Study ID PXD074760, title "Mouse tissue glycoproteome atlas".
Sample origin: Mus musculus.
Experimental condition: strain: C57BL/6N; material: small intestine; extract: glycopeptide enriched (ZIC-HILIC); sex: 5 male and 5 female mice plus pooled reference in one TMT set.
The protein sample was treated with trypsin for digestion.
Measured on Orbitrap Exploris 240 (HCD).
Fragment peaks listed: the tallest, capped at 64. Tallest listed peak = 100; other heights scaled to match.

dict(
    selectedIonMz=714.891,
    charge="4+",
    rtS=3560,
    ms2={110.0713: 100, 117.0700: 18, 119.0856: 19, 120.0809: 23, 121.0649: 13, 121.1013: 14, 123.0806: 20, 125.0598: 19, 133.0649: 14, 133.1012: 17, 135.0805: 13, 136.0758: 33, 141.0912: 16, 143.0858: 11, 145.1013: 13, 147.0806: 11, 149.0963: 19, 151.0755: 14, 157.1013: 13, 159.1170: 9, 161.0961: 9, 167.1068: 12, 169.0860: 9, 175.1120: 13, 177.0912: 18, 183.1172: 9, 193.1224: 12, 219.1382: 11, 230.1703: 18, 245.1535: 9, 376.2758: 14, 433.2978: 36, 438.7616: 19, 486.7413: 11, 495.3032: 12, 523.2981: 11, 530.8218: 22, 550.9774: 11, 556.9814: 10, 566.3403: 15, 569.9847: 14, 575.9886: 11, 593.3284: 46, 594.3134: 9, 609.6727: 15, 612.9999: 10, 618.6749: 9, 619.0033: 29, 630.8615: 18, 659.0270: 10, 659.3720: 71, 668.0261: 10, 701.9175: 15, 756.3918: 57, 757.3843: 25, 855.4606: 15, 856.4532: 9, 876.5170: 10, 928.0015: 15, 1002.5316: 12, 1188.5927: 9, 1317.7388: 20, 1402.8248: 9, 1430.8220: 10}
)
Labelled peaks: y1 376.2758, y2 433.2978, y3 593.3284, y4 756.3918, y5 855.4606, y6 1002.5316, y8 1188.5927, b5 876.5170, b5²⁺ 438.7616, b6²⁺ 495.3032, b7²⁺ 530.8218, b8²⁺ 566.3403, b9²⁺ 630.8615, b10 1317.7388, b10²⁺ 659.3720, b11 1430.8220, b12³⁺ 523.2981, b13³⁺ 556.9814, b14³⁺ 575.9886, b15²⁺ 928.0015, b15³⁺ 619.0033, b16³⁺ 668.0261, a11 1402.8248, Imm-H 110.0713, Imm-F 120.0809, Imm-Y 136.0758, cleaved tag 230.1703
Putative peptide: [+229.1629]-RTELFIAAEGIHTGQ[+0.9840]FVYC[+57.0215]GK[+229.1629]
P(correct): 0.95
Mods: a TMT 6/10/11-plex tag on the N-terminus, deamidation on Q15, carbamidomethylation on C19 and a TMT 6/10/11-plex tag on K21
Explained intensity: 57%
Bond coverage: 16 of 20
Residues whose order the peaks leave open: R1-F5